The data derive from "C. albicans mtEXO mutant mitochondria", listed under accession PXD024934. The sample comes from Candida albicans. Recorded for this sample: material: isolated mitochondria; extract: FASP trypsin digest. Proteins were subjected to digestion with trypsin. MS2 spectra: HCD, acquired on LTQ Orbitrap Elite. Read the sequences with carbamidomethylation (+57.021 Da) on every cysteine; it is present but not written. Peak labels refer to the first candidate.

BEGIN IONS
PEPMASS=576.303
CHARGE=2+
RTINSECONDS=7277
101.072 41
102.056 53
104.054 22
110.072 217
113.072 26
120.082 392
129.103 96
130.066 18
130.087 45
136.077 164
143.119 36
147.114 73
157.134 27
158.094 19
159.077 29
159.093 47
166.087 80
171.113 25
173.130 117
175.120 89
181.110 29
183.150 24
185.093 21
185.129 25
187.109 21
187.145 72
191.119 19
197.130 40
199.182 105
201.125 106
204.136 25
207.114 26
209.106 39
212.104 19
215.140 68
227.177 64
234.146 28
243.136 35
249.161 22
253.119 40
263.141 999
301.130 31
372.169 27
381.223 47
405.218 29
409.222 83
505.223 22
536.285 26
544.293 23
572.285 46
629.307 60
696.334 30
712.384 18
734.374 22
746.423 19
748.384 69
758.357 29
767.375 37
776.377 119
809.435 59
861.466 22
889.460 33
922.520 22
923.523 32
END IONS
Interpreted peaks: immonium H = 110.07 | immonium F = 120.08 | immonium Y = 136.08 | int VA-CO = 143.12 | y1 = 166.09 | int VA = 171.11 | a2 = 173.13 | int AH-CO = 181.11 | b2 = 201.13 | int AH = 209.11 | y2 = 263.14 | int HY = 301.13 | int AHY = 372.17 | b4 = 409.22 | int HYGF = 505.22 | a5 = 544.29 | b5 = 572.29 | b6 = 629.31 | a7 = 748.38 | b7 = 776.38 | a8 = 861.47 | b8 = 889.46
Best candidate: TVAHYGFIPF, probability 99%
PTMs: none; Chemical formula: C58H78N12O13; Theoretical neutral mass: 1150.5811 Da; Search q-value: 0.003; Protein match: Tom7p (TOM7, A0A1D8PQY9); Species: Candida albicans; Cleavage: one end was not made by the enzyme; Order not shown by the fragments: T1-V2, A3-H4